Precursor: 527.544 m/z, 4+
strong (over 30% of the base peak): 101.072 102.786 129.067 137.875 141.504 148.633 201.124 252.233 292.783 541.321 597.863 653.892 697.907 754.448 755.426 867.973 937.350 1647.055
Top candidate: GADLNELAELVEKVTALGHK
Confidence: fairly confident
PTMs: none; Theoretical neutral mass: 2106.1321 Da; Backbone bonds with an ion: 5 of 19
Matched peaks:
y10++ 541.321
y11++ 597.863
y13++ 697.907
y14++ 754.448
b2 129.067
a2 101.072
internal VT 201.124

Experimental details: Experimental condition: material: cells; genotype: wild type; treatment: electron donor: methanol; dose: 20 mM; medium: sulfate basal medium with cobalt and vitamin B12; time: mid-exponential phase. Proteins were subjected to digestion with trypsin. Fragmentation by HCD; spectra measured on Orbitrap Exploris 480.